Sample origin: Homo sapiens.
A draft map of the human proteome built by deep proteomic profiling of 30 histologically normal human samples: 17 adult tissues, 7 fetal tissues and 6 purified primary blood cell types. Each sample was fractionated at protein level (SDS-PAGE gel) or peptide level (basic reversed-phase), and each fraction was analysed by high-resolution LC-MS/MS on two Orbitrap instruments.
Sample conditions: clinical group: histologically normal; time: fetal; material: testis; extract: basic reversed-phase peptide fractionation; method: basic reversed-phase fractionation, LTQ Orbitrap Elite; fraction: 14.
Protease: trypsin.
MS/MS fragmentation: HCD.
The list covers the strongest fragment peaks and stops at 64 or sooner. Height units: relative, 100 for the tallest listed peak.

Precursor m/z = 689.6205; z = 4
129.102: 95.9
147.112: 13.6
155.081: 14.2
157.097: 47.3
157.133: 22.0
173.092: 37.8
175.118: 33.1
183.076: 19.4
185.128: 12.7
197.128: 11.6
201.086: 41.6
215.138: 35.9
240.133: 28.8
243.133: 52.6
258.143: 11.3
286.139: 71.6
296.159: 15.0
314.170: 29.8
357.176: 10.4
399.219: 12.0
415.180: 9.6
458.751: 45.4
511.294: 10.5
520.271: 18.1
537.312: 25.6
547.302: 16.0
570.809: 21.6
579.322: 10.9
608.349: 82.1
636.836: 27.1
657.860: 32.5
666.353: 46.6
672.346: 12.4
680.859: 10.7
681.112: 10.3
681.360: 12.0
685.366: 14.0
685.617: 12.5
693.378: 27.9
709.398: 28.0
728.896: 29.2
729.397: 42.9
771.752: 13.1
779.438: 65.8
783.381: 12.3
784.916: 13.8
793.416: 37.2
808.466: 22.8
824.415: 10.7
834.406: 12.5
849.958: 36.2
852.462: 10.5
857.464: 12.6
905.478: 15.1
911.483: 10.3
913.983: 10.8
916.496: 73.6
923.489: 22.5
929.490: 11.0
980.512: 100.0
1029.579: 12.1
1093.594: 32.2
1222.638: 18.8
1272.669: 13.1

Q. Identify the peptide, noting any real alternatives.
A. EALEKTEKQLEAIDQLHLEYAKR
Match confidence: near certain

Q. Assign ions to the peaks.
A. 157.133 internal-AL-CO, 173.092 a2, 175.118 y1, 183.076 b2-H2O, 185.128 internal-AL, 201.086 b2, 215.138 internal-LE-CO, 240.133 internal-EK-H2O, 243.133 internal-LE, 258.143 internal-EK, 296.159 b3-H2O, 314.170 b3, 357.176 internal-IDQ, 458.751 y7 2+, 520.271 b9-H2O 2+, 537.312 y4, 570.809 y9-NH3 2+, 579.322 y9 2+, 636.836 y10 2+, 666.353 y5, 685.366 prec-NH3 4+, 685.617 prec-NH3 4+ M+1, 693.378 y11 2+, 728.896 y12 2+, 729.397 y12 2+ M+1, 771.752 y19 3+, 779.438 y6, 783.381 b7-H2O, 793.416 y13 2+, 849.958 y14 2+, 852.462 y21 3+, 905.478 y15-NH3 2+, 911.483 b8-H2O, 913.983 y15 2+, 916.496 y7, 929.490 b8, 1029.579 y8, 1272.669 y10

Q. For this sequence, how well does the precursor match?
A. Against the calculated m/z of 689.6211, the error is -0.8 ppm.

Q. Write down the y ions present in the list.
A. y1, y4, y5, y6, y7, y8, y9, y10, y11, y12, y13, y14, y15, y19 and y21.

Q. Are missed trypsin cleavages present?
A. 3, after K5, K8 and K22.

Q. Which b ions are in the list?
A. b2, b3 and b8.